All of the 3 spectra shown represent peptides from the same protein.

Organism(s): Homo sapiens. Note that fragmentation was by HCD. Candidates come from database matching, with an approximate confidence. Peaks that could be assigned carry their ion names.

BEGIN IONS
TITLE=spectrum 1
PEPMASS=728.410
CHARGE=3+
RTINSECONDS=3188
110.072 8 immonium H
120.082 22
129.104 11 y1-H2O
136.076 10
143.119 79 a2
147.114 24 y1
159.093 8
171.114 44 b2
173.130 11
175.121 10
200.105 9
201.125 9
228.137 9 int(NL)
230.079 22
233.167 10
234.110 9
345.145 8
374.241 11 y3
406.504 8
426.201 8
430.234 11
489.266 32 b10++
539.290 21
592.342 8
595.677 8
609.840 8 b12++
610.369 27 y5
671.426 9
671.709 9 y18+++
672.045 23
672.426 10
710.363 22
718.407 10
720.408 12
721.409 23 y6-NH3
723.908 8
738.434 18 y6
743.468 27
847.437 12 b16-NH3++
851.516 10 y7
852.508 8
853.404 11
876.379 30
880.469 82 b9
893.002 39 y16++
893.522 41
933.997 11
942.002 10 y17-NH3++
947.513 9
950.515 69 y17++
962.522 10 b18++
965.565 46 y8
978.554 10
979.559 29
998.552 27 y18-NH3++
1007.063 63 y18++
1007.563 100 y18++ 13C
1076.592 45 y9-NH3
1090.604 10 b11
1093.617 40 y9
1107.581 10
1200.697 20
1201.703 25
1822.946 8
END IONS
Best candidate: GILDGRPGNPLQNLQHVNLK
Chance of being right: 99%
Competing matches: n/a

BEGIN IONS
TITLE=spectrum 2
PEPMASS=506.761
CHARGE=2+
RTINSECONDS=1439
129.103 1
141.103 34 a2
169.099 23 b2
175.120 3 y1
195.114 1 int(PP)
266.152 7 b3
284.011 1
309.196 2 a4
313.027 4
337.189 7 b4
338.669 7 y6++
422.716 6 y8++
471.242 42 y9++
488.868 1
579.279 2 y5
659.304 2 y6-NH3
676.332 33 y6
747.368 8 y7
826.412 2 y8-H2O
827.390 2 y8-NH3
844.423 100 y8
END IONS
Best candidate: APPAPSSTER
Chance of being right: 99%
Competing matches: n/a

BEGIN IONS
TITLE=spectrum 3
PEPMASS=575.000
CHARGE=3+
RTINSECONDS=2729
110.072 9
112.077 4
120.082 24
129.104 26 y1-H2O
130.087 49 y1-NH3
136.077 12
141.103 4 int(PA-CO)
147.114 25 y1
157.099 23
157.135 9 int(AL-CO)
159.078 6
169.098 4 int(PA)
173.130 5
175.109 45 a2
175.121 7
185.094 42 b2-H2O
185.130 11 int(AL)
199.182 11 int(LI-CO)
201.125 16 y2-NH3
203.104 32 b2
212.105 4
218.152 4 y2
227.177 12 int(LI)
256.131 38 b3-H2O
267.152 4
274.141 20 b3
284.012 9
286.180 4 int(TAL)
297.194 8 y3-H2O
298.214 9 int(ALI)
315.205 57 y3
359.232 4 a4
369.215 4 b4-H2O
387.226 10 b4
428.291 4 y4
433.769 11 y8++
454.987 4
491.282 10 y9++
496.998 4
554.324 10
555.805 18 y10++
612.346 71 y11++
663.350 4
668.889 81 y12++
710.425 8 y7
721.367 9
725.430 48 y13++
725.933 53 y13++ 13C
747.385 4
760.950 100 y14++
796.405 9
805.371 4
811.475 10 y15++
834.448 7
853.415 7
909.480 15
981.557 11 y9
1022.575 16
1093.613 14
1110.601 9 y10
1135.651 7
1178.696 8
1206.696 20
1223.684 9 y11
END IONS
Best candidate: TTALILEDRPANLPAK
Chance of being right: 99%
Competing matches: n/a

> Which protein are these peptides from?
TBC1 domain family member 14 (TBC1D14, Q9P2M4).

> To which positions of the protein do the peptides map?
GILDGRPGNPLQNLQHVNLK (17-36), APPAPSSTER (111-120), TTALILEDRPANLPAK (311-326).

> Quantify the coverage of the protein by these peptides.
46/693 residues (7%).